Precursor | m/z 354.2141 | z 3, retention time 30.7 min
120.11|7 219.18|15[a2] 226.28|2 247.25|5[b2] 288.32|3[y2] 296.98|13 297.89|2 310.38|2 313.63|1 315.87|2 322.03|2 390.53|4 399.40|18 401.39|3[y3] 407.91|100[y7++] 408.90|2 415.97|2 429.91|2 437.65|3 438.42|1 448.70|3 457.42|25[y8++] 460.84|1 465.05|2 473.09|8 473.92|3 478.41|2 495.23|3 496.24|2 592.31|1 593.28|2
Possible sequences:
1) FVNGNKILR [0.99]
Theoretical neutral mass: 1059.6189 Da
Precursor error: +1.5 ppm
Intensity explained: 63%
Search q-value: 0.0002
From protein: Small ribosomal subunit protein uS15 (RpS13, Q03334)
Location: 65-73
Protein's organism: Drosophila melanogaster
Observed mass: 1059.620 Da

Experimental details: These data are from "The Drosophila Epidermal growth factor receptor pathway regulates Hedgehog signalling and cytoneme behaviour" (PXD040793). Taxonomy: Drosophila melanogaster. Recorded for this sample: material: whole larvae; genotype: act-Gal4, Gal80ts > UAS-Ihog-RFP; treatment: RFP-Trap pull-down of Ihog-RFP; time: 18 h transgene expression; extract: RFP-Trap immunoprecipitate. Peptides were generated by digestion with trypsin. The measurements used LTQ Orbitrap Velos as the mass spectrometer and CID for fragmentation. Fragment m/z values are accurate only to about 0.5.